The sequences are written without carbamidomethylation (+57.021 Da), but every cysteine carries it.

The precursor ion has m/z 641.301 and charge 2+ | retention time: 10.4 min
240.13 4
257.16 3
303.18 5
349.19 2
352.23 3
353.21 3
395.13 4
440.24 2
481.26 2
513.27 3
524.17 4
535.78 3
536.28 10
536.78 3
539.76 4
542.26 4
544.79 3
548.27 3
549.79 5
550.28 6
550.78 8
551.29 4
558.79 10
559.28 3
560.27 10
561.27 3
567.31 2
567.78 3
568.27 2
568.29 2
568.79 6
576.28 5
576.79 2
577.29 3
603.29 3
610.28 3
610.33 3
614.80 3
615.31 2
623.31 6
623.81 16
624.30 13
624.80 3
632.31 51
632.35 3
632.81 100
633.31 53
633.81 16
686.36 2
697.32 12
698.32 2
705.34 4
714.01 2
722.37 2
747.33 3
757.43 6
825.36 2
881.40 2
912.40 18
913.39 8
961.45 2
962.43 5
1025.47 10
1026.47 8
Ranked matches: {"QQISQHQEHF": "99%"}
PTMs: none; Chemical formula: C55H80N18O18; Calculated mass: 1280.5898 Da; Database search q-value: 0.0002; Taxon: Homo sapiens; Precursor neutral mass: 1280.587 Da
Peak identities: b2-NH3 = 240.13 | b2 = 257.16 | y2 = 303.18 | y5++ = 349.19 | b3-H2O = 352.23 | b3-NH3 = 353.21 | b4-NH3 = 440.24 | y8++ = 513.27 | y4-H2O = 542.26 | b9++ = 558.79 | y4 = 560.27 | y4 isotope = 561.27 | b5-H2O = 567.31 | precursor-H2O++ = 632.31 | y5 = 697.32 | y5 isotope = 698.32 | b6-NH3 = 705.34 | b6 = 722.37 | y6 = 825.36 | y7 = 912.40 | y7 isotope = 913.39 | b8-H2O = 961.45 | b8-NH3 = 962.43 | y8 = 1025.47 | y8 isotope = 1026.47

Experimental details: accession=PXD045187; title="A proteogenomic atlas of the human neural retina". This sample is of Homo sapiens origin. Proteogenomic atlas of the healthy human neural retina, combining long-read RNA sequencing, whole-genome sequencing and shotgun proteomics to find novel transcript and protein isoforms. Neural retina from three donors without visual impairment was digested with several proteases to maximise coverage and searched against a custom database of predicted novel open reading frames. Recorded for this sample: material: neural retina; clinical group: healthy (no visual impairment). The protease used was chymotrypsin. Measurements were performed with timsTOF Pro 2 as the instrument. Fragment tolerance: 0.5 m/z.